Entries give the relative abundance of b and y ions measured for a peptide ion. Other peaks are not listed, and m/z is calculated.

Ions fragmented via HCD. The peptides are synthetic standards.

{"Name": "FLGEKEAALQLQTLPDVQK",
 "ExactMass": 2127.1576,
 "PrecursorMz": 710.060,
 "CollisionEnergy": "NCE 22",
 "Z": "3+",
 "peakList": [[147.113, 15, "y1+"], [261.160, 20, "b2+"], [275.171, 7, "y2+"], [350.205, 3, "y6++"], [374.240, 8, "y3+"], [464.759, 12, "y8++"], [480.263, 12, "b9++"], [521.301, 21, "y9++"], [544.293, 80, "b10++"], [585.330, 15, "y10++"], [586.320, 100, "y5+"], [600.835, 44, "b11++"], [641.872, 5, "y11++"], [664.864, 30, "b12++"], [699.404, 49, "y6+"], [715.388, 34, "b13++"], [771.930, 9, "b14++"], [800.451, 96, "y7+"], [846.436, 19, "b8+"], [928.510, 46, "y8+"], [934.510, 17, "y17++"], [959.520, 35, "b9+"], [991.533, 5, "b18++"], [1041.594, 26, "y9+"], [1087.578, 42, "b10+"], [1200.662, 13, "b11+"]]}

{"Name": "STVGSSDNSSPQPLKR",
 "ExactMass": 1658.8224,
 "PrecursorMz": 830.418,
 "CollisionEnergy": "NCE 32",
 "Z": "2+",
 "peakList": [[175.119, 86, "y1+"], [189.087, 53, "b2+"], [288.155, 8, "b3+"], [303.214, 20, "y2+"], [345.177, 26, "b4+"], [416.298, 7, "y3+"], [432.209, 8, "b5+"], [513.351, 95, "y4+"], [513.788, 11, "y9++"], [614.818, 10, "y11++"], [634.268, 12, "b7+"], [686.844, 28, "y13++"], [738.462, 100, "y6+"], [748.311, 8, "b8+"], [825.494, 44, "y7+"], [912.526, 27, "y8+"], [1026.569, 30, "y9+"], [1141.596, 16, "y10+"], [1228.628, 24, "y11+"], [1315.660, 12, "y12+"]]}

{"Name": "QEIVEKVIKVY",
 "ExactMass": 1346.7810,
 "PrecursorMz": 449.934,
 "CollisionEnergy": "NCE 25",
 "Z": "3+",
 "peakList": [[182.081, 28, "y1+"], [258.108, 6, "b2+"], [261.668, 1, "y4++"], [281.150, 12, "y2+"], [311.202, 8, "y5++"], [371.193, 3, "b3+"], [375.250, 21, "y6++"], [409.245, 14, "y3+"], [439.771, 41, "y7++"], [470.261, 2, "b4+"], [489.305, 100, "y8++"], [522.329, 29, "y4+"], [534.327, 1, "b9++"], [545.847, 47, "y9++"], [583.861, 6, "b10++"], [599.304, 2, "b5+"], [610.368, 11, "y10++"], [621.397, 21, "y5+"], [727.398, 1, "b6+"], [749.492, 9, "y6+"], [878.535, 4, "y7+"], [939.551, 1, "b8+"], [977.603, 1, "y8+"]]}

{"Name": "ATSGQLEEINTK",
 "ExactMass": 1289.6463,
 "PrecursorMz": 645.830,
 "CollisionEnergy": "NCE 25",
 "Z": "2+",
 "peakList": [[147.113, 13, "y1+"], [173.092, 58, "b2+"], [248.160, 18, "y2+"], [260.124, 2, "b3+"], [317.146, 8, "b4+"], [362.203, 51, "y3+"], [423.732, 1, "y7++"], [445.204, 24, "b5+"], [475.287, 28, "y4+"], [487.761, 11, "y8++"], [516.272, 6, "y9++"], [558.288, 21, "b6+"], [559.788, 56, "y10++"], [604.330, 47, "y5+"], [610.312, 32, "y11++"], [687.331, 8, "b7+"], [733.373, 99, "y6+"], [816.373, 8, "b8+"], [846.457, 100, "y7+"], [929.457, 7, "b9+"], [974.515, 16, "y8+"], [1031.537, 42, "y9+"], [1043.500, 2, "b10+"], [1118.569, 65, "y10+"], [1144.548, 2, "b11+"]]}

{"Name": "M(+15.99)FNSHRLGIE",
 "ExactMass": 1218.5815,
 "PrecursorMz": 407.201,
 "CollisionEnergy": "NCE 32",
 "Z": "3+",
 "peakList": [[148.060, 100, "y1+"], [261.145, 7, "y2+"], [295.111, 5, "b2+"], [362.709, 6, "y6++"], [395.177, 8, "b6++"], [406.225, 9, "y7++"], [463.246, 7, "y8++"], [480.229, 12, "b8++"], [587.351, 15, "y5+"], [724.410, 7, "y6+"], [811.442, 9, "y7+"], [925.485, 2, "y8+"], [959.452, 2, "b8+"]]}

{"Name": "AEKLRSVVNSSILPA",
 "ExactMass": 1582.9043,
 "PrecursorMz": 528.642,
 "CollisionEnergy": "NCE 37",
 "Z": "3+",
 "peakList": [[187.108, 100, "y2+"], [201.087, 7, "b2+"], [300.192, 2, "y3+"], [329.182, 1, "b3+"], [343.203, 1, "b6++"], [392.737, 1, "b7++"], [442.266, 4, "b4+"], [442.272, 4, "b8++"], [499.293, 5, "b9++"], [542.809, 7, "b10++"], [586.325, 5, "b11++"], [598.367, 2, "b5+"], [642.867, 1, "b12++"], [784.468, 4, "b7+"], [883.536, 5, "b8+"], [997.579, 2, "b9+"], [1084.611, 2, "b10+"], [1171.643, 4, "b11+"], [1284.727, 2, "b12+"]]}

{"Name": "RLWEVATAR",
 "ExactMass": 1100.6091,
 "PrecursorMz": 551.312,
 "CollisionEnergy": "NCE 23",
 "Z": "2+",
 "peakList": [[175.119, 100, "y1+"], [246.156, 9, "y2+"], [270.192, 15, "b2+"], [517.309, 80, "y5+"], [585.314, 89, "b4+"], [755.420, 25, "b6+"], [832.431, 18, "y7+"], [856.468, 22, "b7+"], [927.505, 57, "b8+"], [945.515, 46, "y8+"]]}

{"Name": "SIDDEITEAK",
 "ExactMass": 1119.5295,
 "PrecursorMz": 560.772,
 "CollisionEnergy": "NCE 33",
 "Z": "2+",
 "peakList": [[147.113, 4, "y1+"], [201.123, 31, "b2+"], [218.150, 14, "y2+"], [316.150, 5, "b3+"], [347.193, 8, "y3+"], [431.177, 2, "b4+"], [448.240, 27, "y4+"], [517.256, 1, "y9++"], [560.220, 1, "b5+"], [561.324, 14, "y5+"], [690.367, 12, "y6+"], [805.394, 17, "y7+"], [903.394, 3, "b8+"], [920.421, 100, "y8+"], [1033.505, 1, "y9+"]]}

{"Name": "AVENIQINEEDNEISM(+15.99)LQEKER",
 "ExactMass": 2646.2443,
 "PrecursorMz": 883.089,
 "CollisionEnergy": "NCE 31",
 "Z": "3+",
 "peakList": [[171.113, 100, "b2+"], [175.119, 44, "y1+"], [300.155, 24, "b3+"], [304.162, 29, "y2+"], [414.198, 66, "b4+"], [432.257, 40, "y3+"], [518.758, 13, "y8++"], [527.282, 58, "b5+"], [561.299, 29, "y4+"], [575.300, 8, "y9++"], [655.341, 14, "b6+"], [689.358, 32, "y5+"], [696.843, 14, "y11++"], [754.357, 22, "y12++"], [802.442, 27, "y6+"], [818.878, 30, "y13++"], [940.421, 96, "y15++"], [996.963, 66, "y16++"], [1036.509, 73, "y8+"], [1060.992, 63, "y17++"], [1117.534, 22, "y18++"], [1149.593, 38, "y9+"], [1174.555, 18, "y19++"], [1239.077, 12, "y20++"], [1392.679, 12, "y11+"], [1507.706, 12, "y12+"]]}

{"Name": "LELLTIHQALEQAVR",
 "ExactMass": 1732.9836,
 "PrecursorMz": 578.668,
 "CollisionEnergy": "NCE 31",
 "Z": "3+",
 "peakList": [[175.119, 5, "y1+"], [243.134, 59, "b2+"], [274.187, 2, "y2+"], [345.224, 3, "y3+"], [356.218, 10, "b3+"], [457.756, 1, "y8++"], [473.283, 9, "y4+"], [510.298, 1, "b9++"], [526.286, 42, "y9++"], [582.828, 12, "y10++"], [602.326, 11, "y5+"], [633.352, 34, "y11++"], [689.894, 42, "y12++"], [715.410, 13, "y6+"], [746.436, 100, "y13++"], [786.447, 26, "y7+"], [810.957, 33, "y14++"], [914.505, 30, "y8+"], [1019.588, 3, "b9+"], [1051.564, 27, "y9+"], [1164.648, 4, "y10+"], [1265.696, 4, "y11+"]]}

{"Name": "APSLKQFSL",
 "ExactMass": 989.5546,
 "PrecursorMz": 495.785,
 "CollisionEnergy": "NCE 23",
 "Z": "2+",
 "peakList": [[132.102, 17, "y1+"], [169.097, 18, "b2+"], [219.134, 23, "y2+"], [256.129, 4, "b3+"], [366.202, 2, "y3+"], [369.213, 4, "b4+"], [386.721, 2, "b7++"], [411.740, 6, "y7++"], [430.237, 21, "b8++"], [460.266, 100, "y8++"], [494.261, 2, "y4+"], [497.308, 3, "b5+"], [622.356, 17, "y5+"], [625.367, 4, "b6+"], [735.440, 8, "y6+"], [772.435, 21, "b7+"], [822.472, 50, "y7+"], [859.467, 19, "b8+"], [919.525, 5, "y8+"]]}